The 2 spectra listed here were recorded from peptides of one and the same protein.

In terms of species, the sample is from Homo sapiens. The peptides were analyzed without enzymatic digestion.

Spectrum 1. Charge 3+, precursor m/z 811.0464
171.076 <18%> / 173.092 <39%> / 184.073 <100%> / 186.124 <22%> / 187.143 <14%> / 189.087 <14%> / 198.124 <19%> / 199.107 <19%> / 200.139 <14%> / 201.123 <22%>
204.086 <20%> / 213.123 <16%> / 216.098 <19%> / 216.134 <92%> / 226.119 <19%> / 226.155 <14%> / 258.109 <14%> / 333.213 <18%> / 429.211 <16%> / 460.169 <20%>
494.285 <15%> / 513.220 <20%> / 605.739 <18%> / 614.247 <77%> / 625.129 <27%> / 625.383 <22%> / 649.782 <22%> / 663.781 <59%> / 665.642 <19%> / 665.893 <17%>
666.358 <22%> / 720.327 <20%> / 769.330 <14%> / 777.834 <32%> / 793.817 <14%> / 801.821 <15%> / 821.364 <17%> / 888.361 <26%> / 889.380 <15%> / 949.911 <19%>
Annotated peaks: 333.21 -> y3 +KVS; 200.14 -> b2 +KA; 429.21 -> b4 +ND; 888.36 -> b8; 513.22 -> b9++ +H; 614.25 -> b11++ +SD; 663.78 -> b12++ +V; 720.33 -> b13++ +I; 777.83 -> b14++ +D; 821.36 -> b15++ +S; 949.91 -> b17++ +QE; 605.74 -> b11-NH3++; 769.33 -> b14-NH3++; 460.17 -> internal ESNE
Suggested sequence: KANDESNEHSDVIDSQELSKVS
Reliability: 0.99

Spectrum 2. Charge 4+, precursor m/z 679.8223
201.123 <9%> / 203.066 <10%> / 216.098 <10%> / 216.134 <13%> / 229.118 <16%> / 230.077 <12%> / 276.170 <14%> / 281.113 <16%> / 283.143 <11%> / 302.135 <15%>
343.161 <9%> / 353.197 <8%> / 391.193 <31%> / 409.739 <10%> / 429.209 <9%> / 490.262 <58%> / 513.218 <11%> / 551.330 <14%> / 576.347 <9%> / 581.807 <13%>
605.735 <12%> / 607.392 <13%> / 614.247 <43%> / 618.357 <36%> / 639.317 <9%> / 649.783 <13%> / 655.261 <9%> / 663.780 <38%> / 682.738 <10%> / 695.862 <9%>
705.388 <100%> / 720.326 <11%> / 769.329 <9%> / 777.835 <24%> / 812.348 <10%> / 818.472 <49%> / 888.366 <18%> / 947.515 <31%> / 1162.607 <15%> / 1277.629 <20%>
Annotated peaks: 391.19 -> y3 +SRE; 490.26 -> y4 +V; 618.36 -> y5 +K; 705.39 -> y6 +S; 353.20 -> y6++; 818.47 -> y7 +L; 409.74 -> y7++; 947.52 -> y8 +E; 1162.61 -> y10 +SQ; 581.81 -> y10++; 1277.63 -> y11 +D; 639.32 -> y11++; 695.86 -> y12++ +I; 429.21 -> b4; 888.37 -> b8; 513.22 -> b9++ +H; 614.25 -> b11++ +SD; 663.78 -> b12++ +V; 720.33 -> b13++ +I; 777.84 -> b14++ +D; 605.74 -> b11-NH3++; 655.26 -> b12-NH3++; 769.33 -> b14-NH3++; 812.35 -> b15-H2O++; 201.12 -> internal LS; 203.07 -> internal SD; 216.10 -> internal SQ; 216.13 -> internal SK; 229.12 -> internal ID; 230.08 -> internal ND; 302.14 -> internal SDV
Suggested sequence: KANDESNEHSDVIDSQELSKVSRE
Reliability: 0.99

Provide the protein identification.
Osteopontin (SPP1, P10451).

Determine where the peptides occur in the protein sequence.
KANDESNEHSDVIDSQELSKVS (249-270), KANDESNEHSDVIDSQELSKVSRE (249-272).

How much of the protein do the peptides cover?
Of 314 residues, they cover 24 (8%).